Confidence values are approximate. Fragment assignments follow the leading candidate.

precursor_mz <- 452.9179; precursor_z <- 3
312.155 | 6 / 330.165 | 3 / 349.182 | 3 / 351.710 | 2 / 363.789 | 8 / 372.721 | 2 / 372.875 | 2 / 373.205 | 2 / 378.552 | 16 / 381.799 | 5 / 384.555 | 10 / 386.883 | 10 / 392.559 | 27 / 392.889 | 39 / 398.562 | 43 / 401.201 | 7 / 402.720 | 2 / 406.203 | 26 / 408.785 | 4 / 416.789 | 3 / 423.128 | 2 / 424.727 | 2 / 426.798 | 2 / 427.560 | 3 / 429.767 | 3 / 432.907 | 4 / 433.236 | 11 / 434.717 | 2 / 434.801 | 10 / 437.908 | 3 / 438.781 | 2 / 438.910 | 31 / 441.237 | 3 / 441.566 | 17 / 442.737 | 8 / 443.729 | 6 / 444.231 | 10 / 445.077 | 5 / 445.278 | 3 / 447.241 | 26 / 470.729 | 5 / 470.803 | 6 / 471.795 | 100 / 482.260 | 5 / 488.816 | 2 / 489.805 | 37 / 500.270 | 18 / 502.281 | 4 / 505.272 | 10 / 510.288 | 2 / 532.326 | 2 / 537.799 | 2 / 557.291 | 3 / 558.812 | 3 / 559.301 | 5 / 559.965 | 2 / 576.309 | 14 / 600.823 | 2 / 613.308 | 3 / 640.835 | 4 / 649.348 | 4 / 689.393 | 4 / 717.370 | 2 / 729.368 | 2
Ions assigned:
y4: 613.31
y8++: 600.82
b5++: 372.72
b7++ +QF: 510.29
p-NH3+++: 447.24
Shortlist:
1) RQRFRQFRY - 90%
Chemical formula: C61H93N23O13 | Monoisotopic mass: 1355.7323 Da | Error: -0.3 ppm | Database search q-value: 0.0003 | Order taken from the database: Q2-R5, Q6-F7, R8-Y9

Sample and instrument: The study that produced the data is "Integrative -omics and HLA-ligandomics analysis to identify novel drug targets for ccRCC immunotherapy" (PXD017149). The sample is from Homo sapiens. Experimental condition: material: tumor tissue; clinical group: clear cell renal cell carcinoma; extract: HLA class I peptides (W6/32 immunoprecipitation). Take into account that no protease digestion was applied to these peptides. MS/MS on LTQ Orbitrap, fragmentation by CID.